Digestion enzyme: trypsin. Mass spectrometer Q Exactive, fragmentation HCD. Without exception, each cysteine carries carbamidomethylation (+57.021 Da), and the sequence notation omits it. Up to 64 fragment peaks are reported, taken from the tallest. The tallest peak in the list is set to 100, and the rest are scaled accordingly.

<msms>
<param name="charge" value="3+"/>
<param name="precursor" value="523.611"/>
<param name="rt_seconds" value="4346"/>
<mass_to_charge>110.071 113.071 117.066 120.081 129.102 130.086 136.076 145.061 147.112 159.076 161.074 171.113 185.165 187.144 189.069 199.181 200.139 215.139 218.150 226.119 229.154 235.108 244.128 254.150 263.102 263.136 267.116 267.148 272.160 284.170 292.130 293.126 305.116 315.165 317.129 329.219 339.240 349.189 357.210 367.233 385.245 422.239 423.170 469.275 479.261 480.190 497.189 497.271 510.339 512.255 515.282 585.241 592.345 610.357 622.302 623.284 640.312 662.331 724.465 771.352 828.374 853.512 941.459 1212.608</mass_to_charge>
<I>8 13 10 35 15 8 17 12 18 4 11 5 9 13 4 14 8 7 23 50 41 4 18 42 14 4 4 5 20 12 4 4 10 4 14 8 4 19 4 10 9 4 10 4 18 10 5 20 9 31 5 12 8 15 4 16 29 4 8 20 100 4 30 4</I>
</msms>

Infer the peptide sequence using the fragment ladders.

Precursor (3+) at m/z 523.611: neutral mass 1567.811 Da.

Reading from the C-terminal end, the y series starts at water plus a proton (19.018):
y1 147.112: +128.094 = K
y2 218.150: +71.038 = A
y3 349.189: +131.039 = M
y4 512.255: +163.066 = Y
y5 640.312: +128.057 = Q
y6 771.352: +131.040 = M
y7 828.374: +57.022 = G
y8 941.459: +113.085 = L/I
y ion 1212.608: +271.149 = a gap of unknown composition
The whole peptide (MH+) lies 356.21 above the last y ion, matching a gap of unknown composition

b-ion series, N-terminus onward, starting at 1.007 (a proton):
b2 145.061: +144.054 = maybe G + S; order not shown
b3 244.128: +99.067 = V
b4 357.210: +113.082 = L/I
b6 515.282: +158.072 = maybe A + S, or G + T; order not shown

The complement of y 941.459 lies 113.08 from b 515.282: L/I

Sequence with mass gaps: (144.054 Da)VL(158.072 Da)LLGMQYMAK. Leu and Ile weigh the same, so both are written L.

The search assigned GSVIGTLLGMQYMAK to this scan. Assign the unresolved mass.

GS accounts for the 144.054 gap (calc. 144.053).
GT accounts for the 158.072 gap (calc. 158.069).
Peptide mass: 1567.810 Da (calculated).

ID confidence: 0.99
Fragment assignments:
* 117.066 = a2
* 129.102 = y1-H2O
* 130.086 = y1-NH3
* 136.076 = immonium Y
* 145.061 = b2
* 147.112 = y1
* 159.076 = int GT
* 161.074 = int GM-CO
* 171.113 = int IG
* 187.144 = int TL-CO
* 189.069 = int GM
* 200.139 = y2-H2O
* 215.139 = int TL
* 218.150 = y2
* 226.119 = b3-H2O
* 244.128 = b3
* 254.150 = int IGT-H2O
* 272.160 = int IGT
* 292.130 = int QY
* 317.129 = int GMQ
* 329.219 = a4
* 349.189 = y3
* 357.210 = b4
* 385.245 = int IGTL
* 423.170 = int MQY
* 480.190 = int GMQY
* 497.271 = b6-H2O
* 512.255 = y4
* 515.282 = b6
* 610.357 = b7-H2O
* 623.284 = y5-NH3
* 640.312 = y5
* 771.352 = y6
* 828.374 = y7
* 941.459 = y8
* 1212.608 = y11